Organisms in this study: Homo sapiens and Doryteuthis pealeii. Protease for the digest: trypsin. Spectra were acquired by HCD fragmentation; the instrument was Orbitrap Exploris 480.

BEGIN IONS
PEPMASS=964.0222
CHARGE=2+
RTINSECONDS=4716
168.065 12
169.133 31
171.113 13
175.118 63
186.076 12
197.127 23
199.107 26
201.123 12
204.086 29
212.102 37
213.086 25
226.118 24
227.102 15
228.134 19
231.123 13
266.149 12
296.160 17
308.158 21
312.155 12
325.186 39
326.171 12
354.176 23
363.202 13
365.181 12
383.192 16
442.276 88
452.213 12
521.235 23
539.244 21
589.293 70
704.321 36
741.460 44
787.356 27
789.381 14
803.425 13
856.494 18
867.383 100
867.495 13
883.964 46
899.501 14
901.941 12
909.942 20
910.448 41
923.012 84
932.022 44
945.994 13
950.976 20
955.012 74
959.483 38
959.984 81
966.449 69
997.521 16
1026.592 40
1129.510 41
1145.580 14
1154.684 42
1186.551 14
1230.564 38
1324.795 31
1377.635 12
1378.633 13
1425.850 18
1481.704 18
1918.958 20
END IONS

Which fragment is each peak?
175.118,y1
442.276,y4
741.460,y7
856.494,y8
1026.592,y10
1154.684,y11
1324.795,y13
1425.850,y14
899.501,y17^2+
227.102,b2
867.495,y17-CH4SO^2+
539.244,b5-CH4SO
199.107,a2
932.022,precursor-CH4SO^2+
955.012,precursor-H2O^2+

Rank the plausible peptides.
EPM[Oxidation]QTGIKAVDSLVPIGR
P(correct): 99%

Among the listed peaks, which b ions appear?
b2.

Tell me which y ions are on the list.
y1, y4, y7, y8, y10, y11, y13, y14 and y17.